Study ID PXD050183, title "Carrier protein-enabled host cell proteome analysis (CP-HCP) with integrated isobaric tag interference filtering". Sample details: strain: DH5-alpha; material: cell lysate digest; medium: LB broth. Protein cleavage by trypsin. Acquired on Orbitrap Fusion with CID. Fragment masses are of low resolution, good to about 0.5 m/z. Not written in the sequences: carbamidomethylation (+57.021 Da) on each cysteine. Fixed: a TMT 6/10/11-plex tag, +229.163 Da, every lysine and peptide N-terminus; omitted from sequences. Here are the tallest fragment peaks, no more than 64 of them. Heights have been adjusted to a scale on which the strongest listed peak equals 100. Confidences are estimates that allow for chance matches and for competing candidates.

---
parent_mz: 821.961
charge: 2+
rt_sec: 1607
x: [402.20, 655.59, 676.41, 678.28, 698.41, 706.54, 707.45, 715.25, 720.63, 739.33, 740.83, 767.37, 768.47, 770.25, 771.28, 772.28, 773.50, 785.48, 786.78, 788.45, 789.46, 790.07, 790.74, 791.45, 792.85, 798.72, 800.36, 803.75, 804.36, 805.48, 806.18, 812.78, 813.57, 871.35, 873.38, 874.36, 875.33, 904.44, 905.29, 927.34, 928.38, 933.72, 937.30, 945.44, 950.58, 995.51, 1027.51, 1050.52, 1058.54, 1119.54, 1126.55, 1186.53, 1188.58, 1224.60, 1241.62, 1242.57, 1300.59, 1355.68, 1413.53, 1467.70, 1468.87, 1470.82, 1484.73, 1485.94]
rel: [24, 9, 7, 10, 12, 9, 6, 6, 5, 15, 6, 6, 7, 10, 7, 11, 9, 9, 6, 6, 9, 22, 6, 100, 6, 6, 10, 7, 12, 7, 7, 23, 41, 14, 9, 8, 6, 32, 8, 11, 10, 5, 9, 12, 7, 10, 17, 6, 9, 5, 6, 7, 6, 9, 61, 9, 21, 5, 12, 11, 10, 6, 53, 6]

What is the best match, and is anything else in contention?
1. LNQLSNQVDNLR 0.99

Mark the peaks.
402.20 = y3; 945.44 = y8; 1058.54 = y9; 1186.53 = y10; 1300.59 = y11; 698.41 = b4; 785.48 = b5; 1027.51 = b7; 1126.55 = b8; 1241.62 = b9; 1355.68 = b10; 927.34 = y8-H2O; 767.37 = b5-H2O; 768.47 = b5-NH3; 1224.60 = b9-NH3; 812.78 = precursor-H2O 2+; 1242.57 = b9 M+1

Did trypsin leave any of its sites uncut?
No, none.

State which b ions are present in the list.
b4, b5, b7, b8, b9 and b10.

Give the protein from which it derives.
Protein HemX (hemX, P09127), residues 206 to 217.

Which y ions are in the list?
y3, y8, y9, y10 and y11.